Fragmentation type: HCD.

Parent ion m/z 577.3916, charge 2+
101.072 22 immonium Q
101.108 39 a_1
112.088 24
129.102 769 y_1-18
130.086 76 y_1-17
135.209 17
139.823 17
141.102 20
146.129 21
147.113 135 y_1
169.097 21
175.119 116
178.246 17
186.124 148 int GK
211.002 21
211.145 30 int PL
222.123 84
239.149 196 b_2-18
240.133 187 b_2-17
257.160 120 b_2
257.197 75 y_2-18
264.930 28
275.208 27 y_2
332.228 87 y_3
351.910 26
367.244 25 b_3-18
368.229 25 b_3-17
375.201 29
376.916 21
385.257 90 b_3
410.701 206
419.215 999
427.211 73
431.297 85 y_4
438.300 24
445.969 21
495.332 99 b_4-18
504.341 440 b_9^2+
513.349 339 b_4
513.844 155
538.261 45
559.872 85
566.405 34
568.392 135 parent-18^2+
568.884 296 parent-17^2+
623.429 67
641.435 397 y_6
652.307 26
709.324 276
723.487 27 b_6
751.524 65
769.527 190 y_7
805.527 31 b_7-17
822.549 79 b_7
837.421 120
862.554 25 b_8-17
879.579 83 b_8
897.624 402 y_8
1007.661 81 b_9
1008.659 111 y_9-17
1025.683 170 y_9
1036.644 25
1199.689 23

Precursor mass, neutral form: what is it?
Evaluating 2 × (m/z − 1.00728) gives 1152.769 Da.

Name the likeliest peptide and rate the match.
1. KQKKPLVGKK | 0.99

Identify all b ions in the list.
b2, b3, b4, b6, b7, b8 and b9.

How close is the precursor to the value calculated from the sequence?
The theoretical value, m/z 577.3926, yields a relative error of -1.7 ppm.